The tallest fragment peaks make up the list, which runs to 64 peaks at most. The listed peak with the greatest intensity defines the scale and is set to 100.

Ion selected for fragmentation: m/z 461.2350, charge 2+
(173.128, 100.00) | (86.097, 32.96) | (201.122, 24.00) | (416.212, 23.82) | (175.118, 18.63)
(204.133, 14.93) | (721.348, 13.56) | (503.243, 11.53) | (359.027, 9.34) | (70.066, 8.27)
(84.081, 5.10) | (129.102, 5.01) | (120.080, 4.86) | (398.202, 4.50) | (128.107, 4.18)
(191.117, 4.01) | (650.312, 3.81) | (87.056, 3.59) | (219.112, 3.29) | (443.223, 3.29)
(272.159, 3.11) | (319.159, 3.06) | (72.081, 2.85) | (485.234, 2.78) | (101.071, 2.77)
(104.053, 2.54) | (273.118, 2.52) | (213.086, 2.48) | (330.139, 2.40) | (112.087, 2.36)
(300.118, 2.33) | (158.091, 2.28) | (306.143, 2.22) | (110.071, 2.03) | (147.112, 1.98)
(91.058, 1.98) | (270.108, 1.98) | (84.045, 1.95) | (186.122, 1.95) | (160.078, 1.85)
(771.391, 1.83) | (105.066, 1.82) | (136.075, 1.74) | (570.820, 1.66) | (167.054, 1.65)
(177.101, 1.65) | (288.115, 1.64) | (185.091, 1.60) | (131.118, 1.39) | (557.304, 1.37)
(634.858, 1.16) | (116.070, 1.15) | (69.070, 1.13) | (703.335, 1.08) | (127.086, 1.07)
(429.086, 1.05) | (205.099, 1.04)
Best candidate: SIAFSPDGK (secure, 99%)
Modified residues: none | Chemical formula: C41H64N10O14 | Calculated mass: 920.4603 Da | Mass error: -5.3 ppm | Share of listed intensity explained: 77% | Backbone bonds with an ion: 7 of 8 | Order not shown by the fragments: S1-I2
Explained peaks: a2+ = 173.128, immonium L/I = 86.097, b2+ = 201.122, y4+ = 416.212, y2+ = 204.133, y7+ = 721.348, y5+ = 503.243, immonium P = 70.066, immonium K-NH3 = 84.081, y1-H2O+ = 129.102, immonium F = 120.080, y4-H2O+ = 398.202, internal AF-CO = 191.117, y6+ = 650.312, internal AF = 219.112, b3+ = 272.159, y3+ = 319.159, y5-H2O+ = 485.234, internal PD = 213.086, internal SPD = 300.118, internal AFS = 306.143, y1+ = 147.112, internal PDG = 270.108, y2-H2O+ = 186.122, internal SP = 185.091, y7-H2O+ = 703.335

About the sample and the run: The sample analysed here came from Nitrospira moscoviensis. Recorded for this sample: run type: fraction series; strain: M-1; genome: NZ_CP011801.1; material: cells; medium: NOB mineral salts medium with nitrite; setting: membrane bioreactor, steady state; extract: soluble protein fraction, high pH reversed-phase fractionated; fraction: high pH fraction 3. Proteins were cut into peptides with trypsin. Mass spectrometer: Q Exactive.